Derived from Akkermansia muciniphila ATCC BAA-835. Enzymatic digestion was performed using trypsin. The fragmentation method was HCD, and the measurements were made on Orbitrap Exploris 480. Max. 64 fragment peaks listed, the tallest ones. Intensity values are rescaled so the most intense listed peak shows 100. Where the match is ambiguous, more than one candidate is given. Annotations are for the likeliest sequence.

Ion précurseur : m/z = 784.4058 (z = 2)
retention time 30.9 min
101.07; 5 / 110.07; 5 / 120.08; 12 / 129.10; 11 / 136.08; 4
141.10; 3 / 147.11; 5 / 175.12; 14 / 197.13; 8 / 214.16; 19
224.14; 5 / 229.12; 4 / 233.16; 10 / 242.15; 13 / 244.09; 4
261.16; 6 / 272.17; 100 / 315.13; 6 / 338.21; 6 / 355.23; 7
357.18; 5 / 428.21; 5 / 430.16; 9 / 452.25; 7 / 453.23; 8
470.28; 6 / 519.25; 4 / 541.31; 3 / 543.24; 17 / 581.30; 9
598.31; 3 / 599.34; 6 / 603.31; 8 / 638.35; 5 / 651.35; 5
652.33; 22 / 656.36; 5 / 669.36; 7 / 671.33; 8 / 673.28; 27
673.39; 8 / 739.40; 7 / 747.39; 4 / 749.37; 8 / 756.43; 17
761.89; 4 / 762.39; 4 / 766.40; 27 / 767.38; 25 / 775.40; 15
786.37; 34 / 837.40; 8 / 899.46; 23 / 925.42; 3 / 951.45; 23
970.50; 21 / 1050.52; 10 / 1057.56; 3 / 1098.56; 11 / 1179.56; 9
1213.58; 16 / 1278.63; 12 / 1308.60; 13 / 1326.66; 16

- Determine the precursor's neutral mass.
  The calculation (m/z − 1.00728) × 2 returns 1566.797 Da.

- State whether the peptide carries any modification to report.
  The answer is no.

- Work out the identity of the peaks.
  175.12 -> y1 +R; 272.17 -> y2 +P; 786.37 -> y7; 899.46 -> y8 +I; 970.50 -> y9 +A; 1098.56 -> y10 +Q; 1213.58 -> y11 +D; 1326.66 -> y12 +L; 242.15 -> b2 +QL; 598.31 -> b5 +LDQ; 669.36 -> b6 +A; 224.14 -> b2-H2O; 338.21 -> b3-NH3; 453.23 -> b4-NH3; 581.30 -> b5-NH3; 651.35 -> b6-H2O; 652.33 -> b6-NH3; 1278.63 -> b12-H2O; 101.07 -> a1; 214.16 -> a2; 775.40 -> precursor-H2O++; 229.12 -> internal LD; 244.09 -> internal DQ; 315.13 -> internal DQA; 357.18 -> internal LDQ; 428.21 -> internal LDQA

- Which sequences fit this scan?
  1) QLLDQAILGNDDPR, high